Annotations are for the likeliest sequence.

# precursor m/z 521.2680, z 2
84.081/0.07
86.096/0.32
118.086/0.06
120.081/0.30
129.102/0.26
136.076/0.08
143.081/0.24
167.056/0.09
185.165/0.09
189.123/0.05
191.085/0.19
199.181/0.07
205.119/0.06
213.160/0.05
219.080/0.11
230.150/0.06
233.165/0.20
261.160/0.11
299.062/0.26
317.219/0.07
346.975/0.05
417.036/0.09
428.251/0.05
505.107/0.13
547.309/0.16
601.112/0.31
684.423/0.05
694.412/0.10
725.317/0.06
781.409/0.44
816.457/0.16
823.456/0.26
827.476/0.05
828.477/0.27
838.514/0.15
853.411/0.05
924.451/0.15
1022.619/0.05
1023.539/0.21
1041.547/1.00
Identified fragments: y(1) = 118.09; y(2) = 189.12; y(3) = 317.22; y(6) = 694.41; y(7) = 823.46; b(2) = 219.08; b(6) = 725.32; b(7) = 853.41; b(8) = 924.45; a(2) = 191.09; imm K-17 = 84.08; imm L/I = 86.10; imm Y = 136.08
Likeliest peptide: SMETYLKAV
Estimated confidence: 99%
Mods: none
Calculated mass: 1040.5212 Da
Share of listed intensity explained: 24%
Source protein: Iron-responsive element-binding protein 2 (IREB2, P48200)
Species: Homo sapiens
Precursor neutral mass: 1040.521 Da
Residues whose order the peaks leave open: S1-M2, T4-L6

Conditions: Organism of origin: Homo sapiens. Recorded for this sample: run type: fraction series; strain: SK-N-MC expressing HLA-A*02:01; material: cells; health: Ewing sarcoma; treatment: untreated; extract: HLA class I peptides (bb7.2 immunoprecipitation); fraction: 2. No protease was added before measurement. Data were collected on Orbitrap Fusion.